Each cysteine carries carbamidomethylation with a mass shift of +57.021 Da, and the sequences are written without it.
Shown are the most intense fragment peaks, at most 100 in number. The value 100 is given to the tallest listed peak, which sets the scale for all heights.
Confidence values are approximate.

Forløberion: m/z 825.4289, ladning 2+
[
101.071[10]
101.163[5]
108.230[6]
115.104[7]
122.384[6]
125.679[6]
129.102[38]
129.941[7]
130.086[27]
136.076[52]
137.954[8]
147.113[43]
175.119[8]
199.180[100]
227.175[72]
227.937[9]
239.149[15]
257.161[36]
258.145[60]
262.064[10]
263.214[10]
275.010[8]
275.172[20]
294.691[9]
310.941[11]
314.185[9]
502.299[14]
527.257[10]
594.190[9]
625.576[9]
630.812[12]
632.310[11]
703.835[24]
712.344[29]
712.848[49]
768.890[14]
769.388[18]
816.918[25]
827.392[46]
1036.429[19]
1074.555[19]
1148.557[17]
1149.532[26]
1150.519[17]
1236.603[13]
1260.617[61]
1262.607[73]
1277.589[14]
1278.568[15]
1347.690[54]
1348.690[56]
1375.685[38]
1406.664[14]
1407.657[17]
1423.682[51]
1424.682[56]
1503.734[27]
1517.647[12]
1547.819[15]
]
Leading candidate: LLYGEGTREENIQK [firm, 99%]
Molecular formula: C71H116N20O25 | Error: +0.7 ppm | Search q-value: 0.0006 | Observed mass: 1648.843 Da | Order taken from the database: G4-E5, G6-E10
Annotated peaks:
199.180	a2
1262.607	b11
227.175	b2
1260.617	y11
258.145	y2-NH3
1348.690	a12 isotope
1424.682	y12 isotope
1347.690	a12
136.076	immonium Y
1423.682	y12
712.848	y12++ isotope
147.113	y1
129.102	y1-H2O
1375.685	b12
257.161	y2-H2O
712.344	y12++
130.086	y1-NH3
1503.734	b13
816.918	p-NH3++
703.835	y12-NH3++
275.172	y2
1074.555	y9
769.388	y13++ isotope
1148.557	b10
1407.657	y12-NH3 isotope
502.299	y4
1406.664	y12-NH3
768.890	y13++
630.812	y11++
101.071	immonium Q

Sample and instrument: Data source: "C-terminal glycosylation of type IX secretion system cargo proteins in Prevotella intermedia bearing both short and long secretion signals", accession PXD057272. The origin of the sample is Prevotella intermedia ATCC 25611 = DSM 20706. Sample details: strain: ATCC 25611; medium: brain-heart infusion and tryptic soy broth with hemin, vitamin K and cysteine; time: 24 h growth. Proteolysis: trypsin. Spectra were acquired on Orbitrap Fusion Lumos.